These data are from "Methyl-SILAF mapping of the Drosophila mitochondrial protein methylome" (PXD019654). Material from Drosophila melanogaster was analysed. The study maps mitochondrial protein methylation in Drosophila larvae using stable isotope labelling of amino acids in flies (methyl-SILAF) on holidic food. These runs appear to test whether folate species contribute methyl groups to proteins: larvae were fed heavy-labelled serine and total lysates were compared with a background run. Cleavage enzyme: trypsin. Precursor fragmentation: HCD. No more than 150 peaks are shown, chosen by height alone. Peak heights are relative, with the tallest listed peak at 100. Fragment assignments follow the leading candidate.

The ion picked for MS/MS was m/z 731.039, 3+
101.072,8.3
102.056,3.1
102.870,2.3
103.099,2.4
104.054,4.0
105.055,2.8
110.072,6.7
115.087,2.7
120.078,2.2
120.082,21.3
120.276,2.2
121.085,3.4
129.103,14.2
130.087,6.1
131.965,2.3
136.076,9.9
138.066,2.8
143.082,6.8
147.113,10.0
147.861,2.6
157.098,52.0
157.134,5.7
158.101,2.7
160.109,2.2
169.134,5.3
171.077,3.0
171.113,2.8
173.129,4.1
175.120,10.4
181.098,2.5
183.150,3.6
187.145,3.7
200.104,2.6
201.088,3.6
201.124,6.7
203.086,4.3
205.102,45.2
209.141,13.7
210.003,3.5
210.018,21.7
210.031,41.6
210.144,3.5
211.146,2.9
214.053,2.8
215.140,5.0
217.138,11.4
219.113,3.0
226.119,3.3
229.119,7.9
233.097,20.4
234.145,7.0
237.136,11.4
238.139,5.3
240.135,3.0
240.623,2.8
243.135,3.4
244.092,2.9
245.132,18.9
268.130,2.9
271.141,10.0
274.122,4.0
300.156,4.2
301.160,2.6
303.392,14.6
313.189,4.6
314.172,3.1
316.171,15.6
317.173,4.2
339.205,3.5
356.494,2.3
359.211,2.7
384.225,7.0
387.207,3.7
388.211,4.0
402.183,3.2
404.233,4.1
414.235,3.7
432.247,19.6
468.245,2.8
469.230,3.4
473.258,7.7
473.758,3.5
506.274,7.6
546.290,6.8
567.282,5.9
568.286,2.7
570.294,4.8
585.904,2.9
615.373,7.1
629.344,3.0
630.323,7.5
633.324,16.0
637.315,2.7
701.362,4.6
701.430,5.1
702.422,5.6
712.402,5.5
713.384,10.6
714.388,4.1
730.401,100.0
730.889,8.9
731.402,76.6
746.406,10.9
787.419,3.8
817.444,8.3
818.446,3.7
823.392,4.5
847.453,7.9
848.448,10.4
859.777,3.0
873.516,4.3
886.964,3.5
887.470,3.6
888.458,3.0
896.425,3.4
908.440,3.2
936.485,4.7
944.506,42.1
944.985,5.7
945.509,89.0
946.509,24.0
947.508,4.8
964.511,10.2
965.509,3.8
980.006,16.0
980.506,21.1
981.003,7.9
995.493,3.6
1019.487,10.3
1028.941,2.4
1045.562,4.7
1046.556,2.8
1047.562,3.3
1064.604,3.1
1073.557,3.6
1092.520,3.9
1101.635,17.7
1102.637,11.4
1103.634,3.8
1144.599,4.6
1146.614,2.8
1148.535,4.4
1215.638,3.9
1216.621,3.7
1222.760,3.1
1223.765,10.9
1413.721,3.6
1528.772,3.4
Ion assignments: 147.113 y1+ +K, 234.145 y2+ +S, 432.247 y4+ +PT, 546.290 y5+ +N, 633.324 y6+ +S, 746.406 y7+ +L, 817.444 y8+ +A, 964.511 y9+ +F, 886.964 y16++, 980.006 y18++ +AD, 233.097 b2+ +TM, 129.103 y1-H2O+, 130.087 y1-NH3+, 414.235 y4-H2O+, 1045.562 y10-H2O+, 205.102 a2+, 102.056 E immonium, 104.054 M immonium, 120.082 F immonium, 121.085 F immonium 13C, 818.446 y8+ 13C, 887.470 y16++ 13C, 965.509 y9+ 13C, 980.506 y18++ 13C, 981.003 y18++ 13C2, 1046.556 y10-H2O+ 13C, 1047.562 y10-H2O+ 13C2
Proposed peptides:
- TMADNNERPVVFALSNPTSK - 99%
Elemental formula: C93H151N27O32S | Calculated monoisotopic mass: 2190.0739 Da | Share of listed intensity explained: 21% | Backbone bonds with an ion: 10 of 19 | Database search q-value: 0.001 | Protein match: Malic enzyme (Men-b, E1JIZ4) | Protein positions: 433-452 | Taxon: Drosophila melanogaster | Neutral mass: 2190.095 Da